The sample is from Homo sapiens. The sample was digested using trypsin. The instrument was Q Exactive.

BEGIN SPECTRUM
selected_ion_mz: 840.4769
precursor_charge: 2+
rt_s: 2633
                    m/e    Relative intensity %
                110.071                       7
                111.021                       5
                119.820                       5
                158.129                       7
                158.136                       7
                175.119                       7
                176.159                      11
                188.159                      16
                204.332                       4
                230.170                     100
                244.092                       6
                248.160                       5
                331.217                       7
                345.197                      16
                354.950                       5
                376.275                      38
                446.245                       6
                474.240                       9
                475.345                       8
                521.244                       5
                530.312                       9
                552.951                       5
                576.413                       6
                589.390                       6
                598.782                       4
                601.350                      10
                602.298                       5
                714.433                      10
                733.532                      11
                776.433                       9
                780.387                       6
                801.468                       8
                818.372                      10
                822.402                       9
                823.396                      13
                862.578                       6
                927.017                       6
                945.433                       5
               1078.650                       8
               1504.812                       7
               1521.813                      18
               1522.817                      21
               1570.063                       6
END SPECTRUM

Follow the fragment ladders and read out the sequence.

The 2+ precursor at m/z 840.4769 corresponds to a neutral mass of 1678.939 Da.

The y ions, taken from the C-terminus, build up from water plus a proton (19.018):
y1 376.275: +357.257 = K(+229.16)
y2 733.532: +357.257 = K(+229.16)
y3 862.578: +129.046 = E
y5 1078.650: +216.072 = a gap consistent with D + T, or E + S
Final y -> MH+: 601.30 = a gap of unknown composition

b ions in order from the N-terminus, measured from a proton (1.007):
b1 345.197: +344.190 = D with the terminal +229.16
b2 474.240: +129.043 = E
b3 602.298: +128.058 = Q
b5 818.372: +216.074 = a gap consistent with D + T, or E + S
The whole peptide (MH+ - H2O) lies 843.56 above the last b ion, matching a gap of unknown composition

Putting the steps together: [TMT6plex]-DEQ<gap 216.074>EK[TMT6plex]K[TMT6plex]. This is not a full sequence.

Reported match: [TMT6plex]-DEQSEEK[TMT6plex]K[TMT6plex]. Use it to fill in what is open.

SE weighs 216.075, for the gap of 216.074.
Calculated mass 1678.935 Da; observed 1678.939 Da.

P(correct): 99%
Peak labels:
230.17  intact tag
376.28  y1
345.20  b1
733.53  y2
818.37  b5
474.24  b2
1078.65  y5
862.58  y3
446.25  a2
602.30  b3